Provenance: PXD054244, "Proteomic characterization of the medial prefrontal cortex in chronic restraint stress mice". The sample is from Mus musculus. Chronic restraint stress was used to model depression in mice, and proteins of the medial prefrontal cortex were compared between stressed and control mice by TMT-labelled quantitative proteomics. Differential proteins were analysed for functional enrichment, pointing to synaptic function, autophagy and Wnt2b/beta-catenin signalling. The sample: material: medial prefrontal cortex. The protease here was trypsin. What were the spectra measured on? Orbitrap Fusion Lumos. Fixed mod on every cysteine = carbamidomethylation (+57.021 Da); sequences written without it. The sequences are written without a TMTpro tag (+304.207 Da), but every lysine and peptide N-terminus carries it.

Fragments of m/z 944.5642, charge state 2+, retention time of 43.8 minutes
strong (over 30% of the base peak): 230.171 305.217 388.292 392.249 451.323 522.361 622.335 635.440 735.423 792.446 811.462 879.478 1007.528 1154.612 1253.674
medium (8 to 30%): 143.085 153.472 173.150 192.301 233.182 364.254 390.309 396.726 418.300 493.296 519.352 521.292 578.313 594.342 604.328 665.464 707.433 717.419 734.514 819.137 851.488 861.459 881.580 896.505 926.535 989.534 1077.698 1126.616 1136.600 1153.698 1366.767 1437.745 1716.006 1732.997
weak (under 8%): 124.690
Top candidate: SETLGSQFVLAK
Certainty: 99%
Other contenders: -
Mods: only the fixed ones | Precursor error: +9.3 ppm | Bonds covered: 11 of 11 | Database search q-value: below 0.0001 | Protein: Reticulon-3 (Rtn3, Q9ES97) | Species: Mus musculus | Observed mass: 1887.114 Da | Order taken from the database: none
Fragment assignments:
ion	m/z
y1 +K	451.323
y2 +A	522.361
y3 +L	635.440
y4 +V	734.514
y5 +F	881.580
y8 +GSQ	1153.698
b1 +S	392.249
b2 +E	521.292
b3 +T	622.335
b4 +L	735.423
b5 +G	792.446
b6 +S	879.478
b7 +Q	1007.528
b8 +F	1154.612
b9 +V	1253.674
b10 +L	1366.767
b3-H2O	604.328
b4-H2O	717.419
b6-H2O	861.459
b7-H2O	989.534
b8-H2O	1136.600
a1	364.254
a2	493.296
a3	594.342
a4	707.433
a6	851.488
a8	1126.616
whole tag	305.217